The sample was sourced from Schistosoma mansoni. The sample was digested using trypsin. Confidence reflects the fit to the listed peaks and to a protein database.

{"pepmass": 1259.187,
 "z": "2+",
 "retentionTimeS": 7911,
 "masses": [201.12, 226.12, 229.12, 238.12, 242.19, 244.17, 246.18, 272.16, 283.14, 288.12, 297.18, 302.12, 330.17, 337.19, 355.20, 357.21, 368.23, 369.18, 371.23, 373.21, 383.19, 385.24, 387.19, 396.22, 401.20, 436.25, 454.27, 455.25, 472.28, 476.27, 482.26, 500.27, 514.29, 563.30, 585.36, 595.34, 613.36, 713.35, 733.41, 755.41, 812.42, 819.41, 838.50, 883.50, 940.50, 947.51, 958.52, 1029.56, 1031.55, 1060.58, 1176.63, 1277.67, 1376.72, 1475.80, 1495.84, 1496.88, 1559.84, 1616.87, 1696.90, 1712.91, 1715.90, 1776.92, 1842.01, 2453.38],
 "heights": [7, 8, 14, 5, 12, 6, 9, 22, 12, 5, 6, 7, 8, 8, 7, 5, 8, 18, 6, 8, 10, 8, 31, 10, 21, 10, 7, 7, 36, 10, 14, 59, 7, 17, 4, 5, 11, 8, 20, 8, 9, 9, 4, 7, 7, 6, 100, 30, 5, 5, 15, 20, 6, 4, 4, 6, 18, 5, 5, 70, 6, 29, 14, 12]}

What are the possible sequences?
  VETGIIKPGM[+15.9949]VVTFAPQGLSTEVK (almost certain, 99%)

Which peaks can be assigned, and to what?
958.52 [y9] | 1712.91 [y17-CH4SO] | 500.27 [b5] | 472.28 [a5] | 387.19 [b4] | 1029.56 [y10] | 1776.92 [y17] | 272.16 [int. TGI] | 401.20 [int. ETGI] | 733.41 [y7] | 1277.67 [y12] | 369.18 [b4-H2O] | 1559.84 [b15] | 563.30 [y5] | 1176.63 [y11] | 229.12 [b2] | 482.26 [b5-H2O] | 1842.01 [b18] | 242.19 [int. IK] | 283.14 [int. PQG] | 613.36 [b6] | 396.22 [int. PQGL] | 476.27 [y4] | 246.18 [y2] | 385.24 [int. TGII] | 226.12 [int. PQ] | 330.17 [b3] | 940.50 [y9-H2O] | 201.12 [a2] | 302.12 [int. PGM[+15.9949]] | 1376.72 [y13] | 288.12 [int. ETG] | 595.34 [b6-H2O] | 357.21 [y3-H2O] | 838.50 [b8] | 585.36 [a6] | 1475.80 [y14]

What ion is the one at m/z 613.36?
You are looking at b6 at m/z 613.36, which corresponds to the first 6 residues (VETGII), charge 1+.

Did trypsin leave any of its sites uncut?
No, none.